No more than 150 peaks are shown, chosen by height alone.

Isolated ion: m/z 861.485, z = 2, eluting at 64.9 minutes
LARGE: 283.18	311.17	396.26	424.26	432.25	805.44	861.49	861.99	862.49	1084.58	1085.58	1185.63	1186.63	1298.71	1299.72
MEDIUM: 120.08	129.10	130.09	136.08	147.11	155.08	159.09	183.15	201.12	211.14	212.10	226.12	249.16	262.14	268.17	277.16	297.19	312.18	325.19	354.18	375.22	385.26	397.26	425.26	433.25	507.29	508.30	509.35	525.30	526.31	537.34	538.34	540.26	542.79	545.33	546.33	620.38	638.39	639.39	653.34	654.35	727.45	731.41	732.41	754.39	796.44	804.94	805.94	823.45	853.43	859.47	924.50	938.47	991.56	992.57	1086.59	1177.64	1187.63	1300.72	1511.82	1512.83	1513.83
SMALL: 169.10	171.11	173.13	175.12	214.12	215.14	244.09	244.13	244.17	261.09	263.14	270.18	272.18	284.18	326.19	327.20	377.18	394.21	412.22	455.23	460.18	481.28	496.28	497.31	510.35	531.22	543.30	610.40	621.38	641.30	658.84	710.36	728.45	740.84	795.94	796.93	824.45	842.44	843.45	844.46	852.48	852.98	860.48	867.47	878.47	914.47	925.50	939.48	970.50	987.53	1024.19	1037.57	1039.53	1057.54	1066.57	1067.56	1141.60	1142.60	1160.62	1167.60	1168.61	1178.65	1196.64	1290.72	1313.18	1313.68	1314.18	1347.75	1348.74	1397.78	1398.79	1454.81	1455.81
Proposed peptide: LPGGVITPQQWLGIDK - near certain
Molecular formula: C80H128N20O22
Theoretical neutral mass: 1720.9512 Da
Explained intensity: 84%
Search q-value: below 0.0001
Organism: Photorhabdus laumondii
Fragment matches:
y1	147.11
y2	262.14
y3	375.22
y4	432.25
y5	545.33
y6	731.41
y7	859.47
y8	987.53
y9	1084.58
y9 2+	542.79
y10	1185.63
y11	1298.71
y12	1397.78
y13	1454.81
y14	1511.82
y15 2+	804.94
b2	211.14
b3	268.17
b4	325.19
b5	424.26
b6	537.34
b7	638.39
b10	991.56
b11	1177.64
b12	1290.72
b13	1347.75
y1-H2O	129.10
y1-NH3	130.09
y2-H2O	244.13
y7-NH3	842.44
y8-NH3	970.50
y9-H2O	1066.57
y9-NH3	1067.56
y15-H2O 2+	795.94
b7-H2O	620.38
b11-NH3	1160.62
a2	183.15
a4	297.19
a5	396.26
a6	509.35
a7	610.40
precursor-H2O 2+	852.48
precursor 2+	861.49
int(PG)	155.08
int(LG)	171.11
int(PGG)	212.10
int(GGV)	214.12
int(IT)	215.14
int(PQ)	226.12
int(GVI)	270.18
int(PGGV)	311.17
int(GGVI)	327.20
int(PQQ)	354.18
int(TPQQ)	455.23
int(PGGVIT)	525.30
int(PQQW)	540.26
int(PQQWL)	653.34
int(PQQWLG)	710.36
immonium W	159.09
y2 isotope	263.14
int(PGGV) isotope	312.18
b4 isotope	326.19
a5 isotope	397.26
b5 isotope	425.26
y4 isotope	433.25
a6 isotope	510.35
int(PGGVIT) isotope	526.31
b6 isotope	538.34
y9 2+ isotope	543.30
y5 isotope	546.33
b7-H2O isotope	621.38
b7 isotope	639.39
y6 isotope	732.41
y15-H2O 2+ isotope	796.44
y15-H2O 2+ 2nd isotope	796.93
y15 2+ isotope	805.44
y15 2+ 2nd isotope	805.94
y7-NH3 isotope	843.45
y7-NH3 2nd isotope	844.46
precursor-H2O 2+ isotope	852.98
y7 isotope	860.48
precursor 2+ isotope	861.99
precursor 2+ 2nd isotope	862.49
b10 isotope	992.57
y9 isotope	1085.58
y9 2nd isotope	1086.59
b11 isotope	1178.65
y10 isotope	1186.63
y10 2nd isotope	1187.63
y11 isotope	1299.72
y11 2nd isotope	1300.72
b13 isotope	1348.74
y12 isotope	1398.79
y13 isotope	1455.81
y14 isotope	1512.83
y14 2nd isotope	1513.83

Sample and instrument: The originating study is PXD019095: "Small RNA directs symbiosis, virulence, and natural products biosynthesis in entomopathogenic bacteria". Sample source (organism): Photorhabdus laumondii. The digestion used trypsin. Source instrument: Q Exactive.